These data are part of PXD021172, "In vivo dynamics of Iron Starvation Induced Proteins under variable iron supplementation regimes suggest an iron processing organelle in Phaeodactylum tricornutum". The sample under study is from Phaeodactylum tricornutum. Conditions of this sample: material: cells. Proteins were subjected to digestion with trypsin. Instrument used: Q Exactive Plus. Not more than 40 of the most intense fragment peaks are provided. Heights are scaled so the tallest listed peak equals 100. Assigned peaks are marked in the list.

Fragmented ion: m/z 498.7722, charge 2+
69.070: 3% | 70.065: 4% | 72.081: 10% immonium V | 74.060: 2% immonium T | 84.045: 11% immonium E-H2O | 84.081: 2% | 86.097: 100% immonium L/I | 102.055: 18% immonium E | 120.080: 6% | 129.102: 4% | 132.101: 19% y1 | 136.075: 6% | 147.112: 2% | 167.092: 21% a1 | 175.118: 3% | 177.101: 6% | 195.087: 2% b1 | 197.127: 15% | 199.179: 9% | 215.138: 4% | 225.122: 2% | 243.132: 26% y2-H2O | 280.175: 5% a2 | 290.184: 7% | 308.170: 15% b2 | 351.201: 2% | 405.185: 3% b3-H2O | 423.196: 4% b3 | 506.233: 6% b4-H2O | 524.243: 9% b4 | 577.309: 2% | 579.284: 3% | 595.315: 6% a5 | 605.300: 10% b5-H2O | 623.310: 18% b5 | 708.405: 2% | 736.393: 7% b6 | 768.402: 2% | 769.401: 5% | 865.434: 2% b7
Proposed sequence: (cam)-HLDTVLEI
Confidence: low, 50%
Alternatives: H(cam)LDTVLEI - low, 40%
Too few site-determining ions to place the modification firmly.
Protein: ATP synthase subunit delta, chloroplastic (atpD, A0T0F0)
Taxon: Phaeodactylum tricornutum
Observed mass: 995.530 Da